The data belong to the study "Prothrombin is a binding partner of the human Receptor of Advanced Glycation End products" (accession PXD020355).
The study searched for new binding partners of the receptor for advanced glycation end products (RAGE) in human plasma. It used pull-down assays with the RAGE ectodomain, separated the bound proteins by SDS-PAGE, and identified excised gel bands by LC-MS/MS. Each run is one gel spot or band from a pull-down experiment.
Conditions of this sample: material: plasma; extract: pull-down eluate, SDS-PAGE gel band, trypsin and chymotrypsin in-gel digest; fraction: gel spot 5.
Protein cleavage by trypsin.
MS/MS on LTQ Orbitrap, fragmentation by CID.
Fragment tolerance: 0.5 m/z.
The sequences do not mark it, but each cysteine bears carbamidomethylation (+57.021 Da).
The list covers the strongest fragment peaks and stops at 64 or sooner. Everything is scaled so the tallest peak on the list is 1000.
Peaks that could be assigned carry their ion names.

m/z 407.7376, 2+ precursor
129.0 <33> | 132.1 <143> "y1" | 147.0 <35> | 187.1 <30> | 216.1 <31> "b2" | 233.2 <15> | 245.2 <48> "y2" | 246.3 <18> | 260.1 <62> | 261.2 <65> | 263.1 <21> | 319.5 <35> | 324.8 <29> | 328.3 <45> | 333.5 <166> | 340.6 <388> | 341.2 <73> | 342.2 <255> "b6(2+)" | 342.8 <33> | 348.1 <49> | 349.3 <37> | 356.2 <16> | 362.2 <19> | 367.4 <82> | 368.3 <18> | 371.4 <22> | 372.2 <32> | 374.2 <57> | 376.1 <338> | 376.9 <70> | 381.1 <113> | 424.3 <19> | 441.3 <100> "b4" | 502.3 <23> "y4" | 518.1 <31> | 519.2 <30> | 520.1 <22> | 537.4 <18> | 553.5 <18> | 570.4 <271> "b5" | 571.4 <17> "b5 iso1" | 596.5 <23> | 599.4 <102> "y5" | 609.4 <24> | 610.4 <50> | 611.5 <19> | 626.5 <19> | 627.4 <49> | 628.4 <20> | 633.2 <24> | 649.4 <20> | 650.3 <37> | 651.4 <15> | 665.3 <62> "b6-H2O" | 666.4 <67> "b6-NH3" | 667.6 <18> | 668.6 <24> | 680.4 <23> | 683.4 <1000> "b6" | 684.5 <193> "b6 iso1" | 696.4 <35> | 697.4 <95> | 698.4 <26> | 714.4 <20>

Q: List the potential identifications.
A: {"KSPQELL": "99%"}